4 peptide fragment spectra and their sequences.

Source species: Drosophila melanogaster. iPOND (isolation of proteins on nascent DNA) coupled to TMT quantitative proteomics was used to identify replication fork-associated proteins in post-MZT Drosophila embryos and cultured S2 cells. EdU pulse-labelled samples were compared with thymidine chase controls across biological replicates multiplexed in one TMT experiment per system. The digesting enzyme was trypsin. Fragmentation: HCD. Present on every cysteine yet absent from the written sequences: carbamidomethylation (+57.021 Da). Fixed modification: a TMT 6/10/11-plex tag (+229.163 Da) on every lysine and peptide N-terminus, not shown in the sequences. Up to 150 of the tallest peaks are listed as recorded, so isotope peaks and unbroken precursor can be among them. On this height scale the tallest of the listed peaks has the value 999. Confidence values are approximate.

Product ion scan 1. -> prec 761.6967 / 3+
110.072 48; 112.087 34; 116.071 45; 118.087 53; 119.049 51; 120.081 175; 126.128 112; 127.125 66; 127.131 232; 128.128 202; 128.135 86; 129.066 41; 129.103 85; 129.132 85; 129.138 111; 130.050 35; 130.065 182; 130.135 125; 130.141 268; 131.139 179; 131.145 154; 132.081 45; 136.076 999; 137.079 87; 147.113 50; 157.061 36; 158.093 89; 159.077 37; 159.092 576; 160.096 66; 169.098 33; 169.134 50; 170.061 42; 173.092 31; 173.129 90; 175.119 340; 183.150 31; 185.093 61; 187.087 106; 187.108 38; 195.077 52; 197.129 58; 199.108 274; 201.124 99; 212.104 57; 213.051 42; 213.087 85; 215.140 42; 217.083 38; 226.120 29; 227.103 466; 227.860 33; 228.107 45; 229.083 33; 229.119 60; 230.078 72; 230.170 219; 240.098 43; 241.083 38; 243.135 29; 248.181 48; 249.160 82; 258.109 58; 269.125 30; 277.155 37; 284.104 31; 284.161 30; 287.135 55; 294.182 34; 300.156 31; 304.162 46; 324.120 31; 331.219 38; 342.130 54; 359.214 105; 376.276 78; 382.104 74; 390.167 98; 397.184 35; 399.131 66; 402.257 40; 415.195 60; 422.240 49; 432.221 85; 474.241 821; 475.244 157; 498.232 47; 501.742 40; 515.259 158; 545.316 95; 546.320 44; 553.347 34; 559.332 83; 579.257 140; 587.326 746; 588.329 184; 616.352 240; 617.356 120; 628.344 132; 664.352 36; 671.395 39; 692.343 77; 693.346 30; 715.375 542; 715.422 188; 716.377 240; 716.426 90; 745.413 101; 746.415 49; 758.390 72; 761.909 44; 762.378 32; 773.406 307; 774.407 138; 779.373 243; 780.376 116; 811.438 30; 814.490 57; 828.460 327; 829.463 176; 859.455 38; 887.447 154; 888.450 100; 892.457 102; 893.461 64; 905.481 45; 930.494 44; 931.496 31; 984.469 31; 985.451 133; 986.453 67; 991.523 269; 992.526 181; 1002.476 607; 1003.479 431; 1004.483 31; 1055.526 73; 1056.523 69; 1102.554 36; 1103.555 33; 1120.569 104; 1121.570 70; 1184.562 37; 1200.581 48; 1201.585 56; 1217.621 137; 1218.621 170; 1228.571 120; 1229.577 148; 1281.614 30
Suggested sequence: EDLWNDPEYLSLM(+15.99)QER
Conf.: very high
Calculated mass: 2282.0728 Da
Share of listed intensity explained: 80%
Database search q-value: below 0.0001
Protein match: Protein NipSnap (Nipsnap, Q9VXK0)
Precursor neutral mass: 2282.068 Da
Fragment ions: 175.119 (y1), 304.162 (y2), 432.221 (y3), 579.257 (y4), 692.343 (y5), 779.373 (y6), 892.457 (y7), 1055.526 (y8), 1184.562 (y9), 1281.614 (y10), 359.214 (b1), 474.241 (b2), 587.326 (b3), 773.406 (b4), 887.447 (b5), 1002.476 (b6), 1228.571 (b8), 158.093 (y1-NH3), 287.135 (y2-NH3), 415.195 (y3-NH3), 515.259 (y4-CH4SO), 628.344 (y5-CH4SO), 715.375 (y6-CH4SO), 828.460 (y7-CH4SO), 991.523 (y8-CH4SO), 1120.569 (y9-CH4SO), 1217.621 (y10-CH4SO), 984.469 (b6-H2O), 985.451 (b6-NH3), 331.219 (a1), 559.332 (a3), 745.413 (a4), 859.455 (a5), 1200.581 (a8), 173.129 (internal LS-CO), 185.093 (internal DP-CO), 199.108 (internal PE-CO), 201.124 (internal LS), 213.087 (internal DP), 227.103 (internal PE), 229.119 (internal DL), 230.078 (internal ND), 240.098 (internal QE-H2O), 249.160 (internal YL-CO), 258.109 (internal QE), 277.155 (internal YL), 324.120 (internal DPE-H2O), 342.130 (internal DPE), 390.167 (internal PEY), 112.087 (immonium R-NH3), 136.076 (immonium Y), 159.092 (immonium W), 230.170 (cleaved tag), 126.128 (tag reporter), 127.125 (tag reporter), 127.131 (tag reporter), 128.128 (tag reporter), 128.135 (tag reporter), 129.132 (tag reporter), 129.138 (tag reporter), 130.135 (tag reporter), 130.141 (tag reporter), 131.139 (tag reporter), 131.145 (tag reporter), 137.079 (immonium Y 13C), 160.096 (immonium W 13C), 228.107 (internal PE 13C), 475.244 (b2 13C), 588.329 (b3 13C), 693.346 (y5 13C), 716.377 (y6-CH4SO 13C), 746.415 (a4 13C), 774.407 (b4 13C), 780.376 (y6 13C), 829.463 (y7-CH4SO 13C), 888.450 (b5 13C), 893.461 (y7 13C), 986.453 (b6-NH3 13C), 992.526 (y8-CH4SO 13C), 1003.479 (b6 13C), 1004.483 (b6 13C2), 1056.523 (y8 13C), 1121.570 (y9-CH4SO 13C), 1201.585 (a8 13C), 1218.621 (y10-CH4SO 13C), 1229.577 (b8 13C)

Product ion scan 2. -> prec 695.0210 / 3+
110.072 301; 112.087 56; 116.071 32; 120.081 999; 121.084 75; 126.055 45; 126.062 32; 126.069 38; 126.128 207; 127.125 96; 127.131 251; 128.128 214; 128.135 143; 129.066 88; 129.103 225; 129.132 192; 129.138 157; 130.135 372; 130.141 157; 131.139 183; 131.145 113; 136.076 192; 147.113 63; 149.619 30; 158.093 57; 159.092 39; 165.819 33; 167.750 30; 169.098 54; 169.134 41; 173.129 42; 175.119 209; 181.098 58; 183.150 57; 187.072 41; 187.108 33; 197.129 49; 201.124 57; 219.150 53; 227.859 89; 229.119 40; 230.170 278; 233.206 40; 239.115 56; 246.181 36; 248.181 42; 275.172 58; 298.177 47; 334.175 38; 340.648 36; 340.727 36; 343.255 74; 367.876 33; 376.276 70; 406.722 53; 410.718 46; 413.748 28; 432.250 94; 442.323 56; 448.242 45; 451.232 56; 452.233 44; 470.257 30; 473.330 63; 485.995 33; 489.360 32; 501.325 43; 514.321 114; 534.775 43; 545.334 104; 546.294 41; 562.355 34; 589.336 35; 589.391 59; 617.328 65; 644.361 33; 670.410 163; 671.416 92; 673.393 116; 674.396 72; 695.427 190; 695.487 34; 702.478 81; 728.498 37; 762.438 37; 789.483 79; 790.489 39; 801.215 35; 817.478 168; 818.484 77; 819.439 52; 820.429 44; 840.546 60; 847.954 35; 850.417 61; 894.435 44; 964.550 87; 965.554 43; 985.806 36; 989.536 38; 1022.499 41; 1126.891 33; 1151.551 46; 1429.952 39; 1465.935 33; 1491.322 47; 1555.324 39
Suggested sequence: AMLQM(+15.99)IQQLQSDFER
Conf.: very high
Calculated mass: 2082.0441 Da
Share of listed intensity explained: 47%
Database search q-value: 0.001
Protein match: Dynamin (shi, P27619)
Precursor neutral mass: 2082.041 Da
Fragment ions: 175.119 (y1), 451.232 (y3), 894.435 (y7), 1022.499 (y8), 432.250 (b2), 545.334 (b3), 673.393 (b4), 820.429 (b5), 158.093 (y1-NH3), 112.087 (immonium R-NH3), 120.081 (immonium F), 230.170 (cleaved tag), 126.128 (tag reporter), 127.125 (tag reporter), 127.131 (tag reporter), 128.128 (tag reporter), 128.135 (tag reporter), 129.132 (tag reporter), 129.138 (tag reporter), 130.135 (tag reporter), 130.141 (tag reporter), 131.139 (tag reporter), 131.145 (tag reporter), 121.084 (immonium F 13C), 674.396 (b4 13C)

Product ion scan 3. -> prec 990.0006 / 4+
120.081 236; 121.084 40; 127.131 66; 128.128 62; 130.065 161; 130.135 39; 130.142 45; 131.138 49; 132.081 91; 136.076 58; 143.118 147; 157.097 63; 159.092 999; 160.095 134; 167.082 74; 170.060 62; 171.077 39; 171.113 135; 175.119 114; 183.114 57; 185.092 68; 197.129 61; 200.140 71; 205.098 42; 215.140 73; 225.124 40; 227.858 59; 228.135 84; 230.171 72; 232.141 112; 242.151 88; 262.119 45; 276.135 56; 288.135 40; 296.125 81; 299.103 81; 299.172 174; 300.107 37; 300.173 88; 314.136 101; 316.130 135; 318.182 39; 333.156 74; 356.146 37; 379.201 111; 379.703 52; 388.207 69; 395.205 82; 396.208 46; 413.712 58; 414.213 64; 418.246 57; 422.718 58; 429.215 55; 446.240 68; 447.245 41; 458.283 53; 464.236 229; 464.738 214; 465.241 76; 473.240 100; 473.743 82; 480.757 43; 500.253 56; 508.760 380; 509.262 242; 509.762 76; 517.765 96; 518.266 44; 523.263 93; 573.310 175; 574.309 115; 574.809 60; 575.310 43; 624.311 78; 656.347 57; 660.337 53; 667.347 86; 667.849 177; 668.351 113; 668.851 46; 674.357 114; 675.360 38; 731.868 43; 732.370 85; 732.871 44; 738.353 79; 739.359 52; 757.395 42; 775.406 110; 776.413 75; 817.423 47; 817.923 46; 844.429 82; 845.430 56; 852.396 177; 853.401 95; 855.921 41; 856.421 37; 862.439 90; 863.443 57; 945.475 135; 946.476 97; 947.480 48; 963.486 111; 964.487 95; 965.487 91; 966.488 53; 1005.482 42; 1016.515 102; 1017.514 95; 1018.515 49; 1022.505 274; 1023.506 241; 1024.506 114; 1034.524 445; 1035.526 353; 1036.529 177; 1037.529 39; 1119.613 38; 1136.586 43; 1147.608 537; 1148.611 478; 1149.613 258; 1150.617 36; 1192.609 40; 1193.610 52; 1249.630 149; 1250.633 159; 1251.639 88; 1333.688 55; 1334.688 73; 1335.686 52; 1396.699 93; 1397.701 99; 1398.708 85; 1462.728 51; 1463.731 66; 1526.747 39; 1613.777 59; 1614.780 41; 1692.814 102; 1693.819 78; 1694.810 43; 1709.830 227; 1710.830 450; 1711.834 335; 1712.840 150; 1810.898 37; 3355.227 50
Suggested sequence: IDDTTSTALWELGAFGIQVPSEFGGLGLNNTQYGR
Conf.: very high
Calculated mass: 3955.9795 Da
Share of listed intensity explained: 75%
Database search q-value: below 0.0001
Precursor neutral mass: 3955.973 Da
Fragment ions: 175.119 (y1), 232.141 (y2), 395.205 (y3), 523.263 (y4), 624.311 (y5), 738.353 (y6), 852.396 (y7), 1022.505 (y9), 1192.609 (y11), 1249.630 (y12), 1396.699 (y13), 1709.830 (y16), 458.283 (b2), 573.310 (b3), 674.357 (b4), 775.406 (b5), 862.439 (b6), 963.486 (b7), 1034.524 (b8), 1147.608 (b9), 1333.688 (b10), 1462.728 (b11), 1005.482 (y9-NH3), 1692.814 (y16-NH3), 656.347 (b4-H2O), 757.395 (b5-H2O), 844.429 (b6-H2O), 945.475 (b7-H2O), 1016.515 (b8-H2O), 1119.613 (a9), 143.118 (internal LG-CO), 157.097 (internal PS-CO), 167.082 (internal PS-H2O), 171.113 (internal LG), 185.092 (internal PS), 197.129 (internal VP), 200.140 (internal QV-CO), 205.098 (internal FG), 228.135 (internal QV), 242.151 (internal IQ), 262.119 (internal FGG), 276.135 (internal GAF), 288.135 (internal WE-CO), 296.125 (internal PSE-H2O), 299.172 (internal GIQ), 300.173 (internal LW), 314.136 (internal PSE), 316.130 (internal WE), 318.182 (internal FGI), 333.156 (internal GAFG), 429.215 (internal LWE), 446.240 (internal FGIQ), 500.253 (internal ALWE), 120.081 (immonium F), 136.076 (immonium Y), 159.092 (immonium W), 230.171 (cleaved tag), 127.131 (tag reporter), 128.128 (tag reporter), 130.135 (tag reporter), 130.142 (tag reporter), 131.138 (tag reporter), 121.084 (immonium F 13C), 160.095 (immonium W 13C), 396.208 (y3 13C), 447.245 (internal FGIQ 13C), 574.309 (b3 13C), 575.310 (b3 13C2), 675.360 (b4 13C), 739.359 (y6 13C), 776.413 (b5 13C), 845.430 (b6-H2O 13C), 853.401 (y7 13C), 863.443 (b6 13C), 946.476 (b7-H2O 13C), 947.480 (b7-H2O 13C2), 964.487 (b7 13C), 965.487 (b7 13C2), 966.488 (b7 13C3), 1017.514 (b8-H2O 13C), 1018.515 (b8-H2O 13C2), 1023.506 (y9 13C), 1024.506 (y9 13C2), 1035.526 (b8 13C), 1036.529 (b8 13C2), 1037.529 (b8 13C3), 1148.611 (b9 13C), 1149.613 (b9 13C2), 1150.617 (b9 13C3), 1193.610 (y11 13C), 1250.633 (y12 13C), 1251.639 (y12 13C2), 1334.688 (b10 13C), 1335.686 (b10 13C2), 1397.701 (y13 13C), 1398.708 (y13 13C2), 1463.731 (b11 13C), 1693.819 (y16-NH3 13C), 1694.810 (y16-NH3 13C2), 1710.830 (y16 13C), 1711.834 (y16 13C2), 1712.840 (y16 13C3)

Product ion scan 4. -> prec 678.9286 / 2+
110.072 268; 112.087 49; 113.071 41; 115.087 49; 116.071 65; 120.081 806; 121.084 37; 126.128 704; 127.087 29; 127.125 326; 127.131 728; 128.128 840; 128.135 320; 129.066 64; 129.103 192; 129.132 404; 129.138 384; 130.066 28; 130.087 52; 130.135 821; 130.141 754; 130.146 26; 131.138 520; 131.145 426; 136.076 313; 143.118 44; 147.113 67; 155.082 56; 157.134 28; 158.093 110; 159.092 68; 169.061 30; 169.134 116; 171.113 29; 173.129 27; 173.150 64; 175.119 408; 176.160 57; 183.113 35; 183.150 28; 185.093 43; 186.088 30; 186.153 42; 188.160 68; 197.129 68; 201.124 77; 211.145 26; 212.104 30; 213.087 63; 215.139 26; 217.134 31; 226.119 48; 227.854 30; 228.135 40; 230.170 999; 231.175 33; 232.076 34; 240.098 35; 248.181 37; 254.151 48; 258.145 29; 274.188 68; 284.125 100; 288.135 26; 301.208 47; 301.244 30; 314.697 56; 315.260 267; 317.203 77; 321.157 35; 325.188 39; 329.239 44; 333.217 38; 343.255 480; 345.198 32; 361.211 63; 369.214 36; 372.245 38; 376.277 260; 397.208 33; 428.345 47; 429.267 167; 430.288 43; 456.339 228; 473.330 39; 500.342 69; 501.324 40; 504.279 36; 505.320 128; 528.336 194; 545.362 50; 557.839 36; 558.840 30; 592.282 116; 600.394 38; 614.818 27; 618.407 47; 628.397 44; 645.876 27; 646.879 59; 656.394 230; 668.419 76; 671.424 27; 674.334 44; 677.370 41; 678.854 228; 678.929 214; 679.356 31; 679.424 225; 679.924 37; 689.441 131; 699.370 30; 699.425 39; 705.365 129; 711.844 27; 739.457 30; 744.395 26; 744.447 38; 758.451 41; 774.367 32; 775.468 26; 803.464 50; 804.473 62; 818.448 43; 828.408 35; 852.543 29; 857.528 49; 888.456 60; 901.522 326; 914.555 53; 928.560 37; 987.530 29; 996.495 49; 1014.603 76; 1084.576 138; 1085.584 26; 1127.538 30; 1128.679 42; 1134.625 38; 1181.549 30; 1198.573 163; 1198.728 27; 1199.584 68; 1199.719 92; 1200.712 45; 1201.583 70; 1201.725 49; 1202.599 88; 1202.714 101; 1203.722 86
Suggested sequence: IIPDAIEK
Conf.: very high
Calculated mass: 1355.8430 Da
Share of listed intensity explained: 54%
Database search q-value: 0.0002
Protein match: Septin-1 (Septin1, P42207)
Precursor neutral mass: 1355.843 Da
Fragment ions: 376.277 (y1), 505.320 (y2), 618.407 (y3), 689.441 (y4), 804.473 (y5), 901.522 (y6), 1014.603 (y7), 343.255 (b1), 456.339 (b2), 668.419 (b4), 739.457 (b5), 852.543 (b6), 600.394 (y3-H2O), 671.424 (y4-H2O), 315.260 (a1), 428.345 (a2), 678.929 (parent^2+), 284.125 (internal PDA), 397.208 (internal IPDA), 230.170 (cleaved tag), 126.128 (tag reporter), 127.125 (tag reporter), 127.131 (tag reporter), 128.128 (tag reporter), 128.135 (tag reporter), 129.132 (tag reporter), 129.138 (tag reporter), 130.135 (tag reporter), 130.141 (tag reporter), 130.146 (tag reporter), 131.138 (tag reporter), 131.145 (tag reporter), 231.175 (cleaved tag 13C)